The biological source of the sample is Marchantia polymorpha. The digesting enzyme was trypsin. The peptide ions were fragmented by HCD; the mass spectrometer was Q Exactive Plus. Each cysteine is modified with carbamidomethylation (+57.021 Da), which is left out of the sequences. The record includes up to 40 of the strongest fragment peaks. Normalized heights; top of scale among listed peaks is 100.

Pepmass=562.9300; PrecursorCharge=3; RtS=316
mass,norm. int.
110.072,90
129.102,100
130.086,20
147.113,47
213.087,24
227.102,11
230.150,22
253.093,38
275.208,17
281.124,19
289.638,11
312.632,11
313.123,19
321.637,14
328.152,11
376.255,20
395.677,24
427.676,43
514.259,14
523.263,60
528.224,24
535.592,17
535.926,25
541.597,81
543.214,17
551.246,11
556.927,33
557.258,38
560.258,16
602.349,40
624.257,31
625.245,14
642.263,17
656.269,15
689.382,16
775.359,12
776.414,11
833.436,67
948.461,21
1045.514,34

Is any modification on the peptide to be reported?
Yes, it has oxidation on M3.

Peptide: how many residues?
15 residues long.

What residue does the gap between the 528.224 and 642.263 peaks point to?
Taking the difference yields 114.039, in agreement with asparagine (N), residue mass 114.043.

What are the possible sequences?
HDM(ox)KNPDGSSPETKK - 99%

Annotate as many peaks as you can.
imm H	110.072
y1-H2O	129.102
y1-NH3	130.086
y1	147.113
int. PD	213.087
int. PE	227.102
int. TK	230.150
b2	253.093
y2	275.208
b5-H2O^2	312.632
b5-NH3^2	313.123
b5^2	321.637
int. PET	328.152
y3	376.255
b7^2	427.676
y10-H2O^2	514.259
y10^2	523.263
b4	528.224
parent-CH4SO^3	541.597
b10^2	543.214
parent-H2O^3	556.927
parent-NH3^3	557.258
y5	602.349
b5-H2O	624.257
b5-NH3	625.245
b5	642.263
b12^2	656.269
y6	689.382
y14^2	775.359
y7	776.414
y8	833.436
y9	948.461
y10	1045.514

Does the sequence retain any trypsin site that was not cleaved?
Count: 2. Location: after K4 and K14.

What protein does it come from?
BTB domain-containing protein (AXG93_773s1250, A0A176WCP3), residues 142 to 156 (not unique: other genes encoding it, 1).

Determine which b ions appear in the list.
b2, b4, b5, b7, b10 and b12.

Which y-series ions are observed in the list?
y1, y2, y3, y5, y6, y7, y8, y9, y10 and y14.